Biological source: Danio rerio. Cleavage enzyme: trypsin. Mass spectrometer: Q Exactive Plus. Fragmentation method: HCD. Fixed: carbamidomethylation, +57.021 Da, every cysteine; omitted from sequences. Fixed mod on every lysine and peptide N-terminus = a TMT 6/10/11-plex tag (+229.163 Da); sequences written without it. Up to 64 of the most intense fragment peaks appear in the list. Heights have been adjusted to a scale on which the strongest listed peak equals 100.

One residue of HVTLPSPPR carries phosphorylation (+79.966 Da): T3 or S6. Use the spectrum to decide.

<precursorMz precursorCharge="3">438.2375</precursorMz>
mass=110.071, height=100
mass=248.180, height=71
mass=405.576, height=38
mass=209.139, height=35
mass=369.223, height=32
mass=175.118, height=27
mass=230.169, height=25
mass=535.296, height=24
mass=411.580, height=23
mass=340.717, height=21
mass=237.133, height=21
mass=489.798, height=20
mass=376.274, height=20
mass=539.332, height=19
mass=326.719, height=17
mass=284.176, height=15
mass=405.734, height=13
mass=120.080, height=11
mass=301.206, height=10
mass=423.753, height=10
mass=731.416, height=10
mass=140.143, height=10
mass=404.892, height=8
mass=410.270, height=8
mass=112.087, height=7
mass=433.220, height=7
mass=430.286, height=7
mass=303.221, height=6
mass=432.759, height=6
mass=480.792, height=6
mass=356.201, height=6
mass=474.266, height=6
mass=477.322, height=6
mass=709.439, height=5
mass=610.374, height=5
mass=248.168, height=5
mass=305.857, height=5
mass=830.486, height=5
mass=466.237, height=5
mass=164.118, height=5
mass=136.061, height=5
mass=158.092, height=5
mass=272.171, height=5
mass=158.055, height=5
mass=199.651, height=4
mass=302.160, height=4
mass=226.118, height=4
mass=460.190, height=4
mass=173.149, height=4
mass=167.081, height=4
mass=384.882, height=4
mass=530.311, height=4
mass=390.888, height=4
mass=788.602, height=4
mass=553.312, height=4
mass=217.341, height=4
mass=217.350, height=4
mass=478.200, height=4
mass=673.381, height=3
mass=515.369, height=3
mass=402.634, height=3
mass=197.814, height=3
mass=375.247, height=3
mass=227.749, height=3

There is a fit between b3^2 at 284.176 and b4^2 at 340.717 and S6, and none between b3^2 at 284.176 and b4^2 at 340.717 and T3. HVTLPS[+79.9663]PPR, modified at S6.

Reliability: probable, 95%
Marked peaks: 110.071 -> imm(H), 112.087 -> imm(R-NH3), 158.092 -> y1-NH3, 175.118 -> y1, 230.169 -> tag ion, 272.171 -> y2, 284.176 -> b3^2, 340.717 -> b4^2, 369.223 -> y3, 405.576 -> prec-H3PO4^3, 423.753 -> b6-H3PO4^2, 535.296 -> y5-H3PO4